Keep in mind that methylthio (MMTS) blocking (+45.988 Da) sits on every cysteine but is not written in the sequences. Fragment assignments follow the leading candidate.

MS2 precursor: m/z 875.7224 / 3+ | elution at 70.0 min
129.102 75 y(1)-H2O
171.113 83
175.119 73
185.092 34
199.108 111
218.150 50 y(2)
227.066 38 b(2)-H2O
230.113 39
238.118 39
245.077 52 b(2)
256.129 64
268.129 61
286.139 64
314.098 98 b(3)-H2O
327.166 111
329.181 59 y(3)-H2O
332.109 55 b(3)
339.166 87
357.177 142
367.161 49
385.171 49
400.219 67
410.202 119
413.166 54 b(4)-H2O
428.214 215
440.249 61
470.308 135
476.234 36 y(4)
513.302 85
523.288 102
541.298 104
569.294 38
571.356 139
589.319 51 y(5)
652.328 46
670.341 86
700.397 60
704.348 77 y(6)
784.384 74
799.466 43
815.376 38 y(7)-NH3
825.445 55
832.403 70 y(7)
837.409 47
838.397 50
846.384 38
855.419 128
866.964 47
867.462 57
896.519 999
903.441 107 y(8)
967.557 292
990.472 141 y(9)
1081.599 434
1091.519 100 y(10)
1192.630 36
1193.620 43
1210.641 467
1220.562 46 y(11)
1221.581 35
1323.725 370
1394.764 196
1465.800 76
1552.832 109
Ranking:
#1 EDSVETSAKEEAEETSAQDLEEAK (90%)
Calculated monoisotopic mass: 2624.1461 Da | Mass error: -0.3 ppm | Matched intensity: 16% | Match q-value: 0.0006 | Protein match: WW domain-containing protein (AXG93_3105s1270, A0A176WJK8) | Position in protein: 522-545 | Species: Marchantia polymorpha | Measured neutral mass: 2624.145 Da | Order not fixed by the main ion series: E1-D2, V4-E13, A23-K24
Likely co-fragmented peptide: TPSAALENAPVETPVVR/2 at m/z 875.97, with y(1) 175.119, b(2) 199.108, b(3) 286.139, b(4) 357.177, b(5) 428.214, y(4) 470.308, b(6) 541.298, y(5) 571.356, b(7) 670.341, y(6) 700.397, b(8) 784.384, y(7) 799.466, b(9) 855.419, y(8) 896.519, y(9) 967.557, y(10) 1081.599, y(11) 1210.641, y(12) 1323.725, y(13) 1394.764, y(14) 1465.800, y(15) 1552.832

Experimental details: Biological source: Marchantia polymorpha. The protease here was trypsin. Instrument: Orbitrap Exploris 480 (fragmentation by HCD).